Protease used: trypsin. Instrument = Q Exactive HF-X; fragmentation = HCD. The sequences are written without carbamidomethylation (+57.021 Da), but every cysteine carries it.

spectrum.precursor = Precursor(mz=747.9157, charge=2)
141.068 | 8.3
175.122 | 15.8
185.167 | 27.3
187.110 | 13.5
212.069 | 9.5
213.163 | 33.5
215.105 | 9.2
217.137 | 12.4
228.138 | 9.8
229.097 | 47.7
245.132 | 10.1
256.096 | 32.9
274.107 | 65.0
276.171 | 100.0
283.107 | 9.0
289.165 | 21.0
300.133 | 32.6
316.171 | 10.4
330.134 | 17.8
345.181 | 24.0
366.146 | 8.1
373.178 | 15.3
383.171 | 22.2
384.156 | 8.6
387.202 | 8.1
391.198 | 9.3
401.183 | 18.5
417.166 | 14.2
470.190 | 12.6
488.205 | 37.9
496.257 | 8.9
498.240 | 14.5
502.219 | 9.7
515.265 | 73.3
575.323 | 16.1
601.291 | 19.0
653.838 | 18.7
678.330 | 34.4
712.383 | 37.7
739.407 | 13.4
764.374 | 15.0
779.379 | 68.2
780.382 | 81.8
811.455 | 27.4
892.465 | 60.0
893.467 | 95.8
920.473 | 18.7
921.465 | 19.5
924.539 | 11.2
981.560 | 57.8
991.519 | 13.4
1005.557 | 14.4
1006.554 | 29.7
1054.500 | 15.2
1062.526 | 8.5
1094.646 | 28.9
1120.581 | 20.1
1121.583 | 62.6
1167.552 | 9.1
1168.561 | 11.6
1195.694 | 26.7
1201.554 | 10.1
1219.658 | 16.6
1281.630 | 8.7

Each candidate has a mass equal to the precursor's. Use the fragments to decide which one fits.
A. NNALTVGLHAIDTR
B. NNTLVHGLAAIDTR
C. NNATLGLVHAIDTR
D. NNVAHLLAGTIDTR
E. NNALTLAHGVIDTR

Answer: C, NNATLGLVHAIDTR.

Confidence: 99%
Matched peaks: y1 = 175.122 | b2-NH3 = 212.069 | b2 = 229.097 | y2 = 276.171 | b3-NH3 = 283.107 | b3 = 300.133 | b4-H2O = 383.171 | b4-NH3 = 384.156 | y3 = 391.198 | b4 = 401.183 | b5-H2O = 496.257 | y5 = 575.323 | y6 = 712.383 | prec-NH3 2+ = 739.407 | y7 = 811.455 | y8 = 924.539 | y9 = 981.560 | y10 = 1094.646 | y11 = 1195.694 | b12 = 1219.658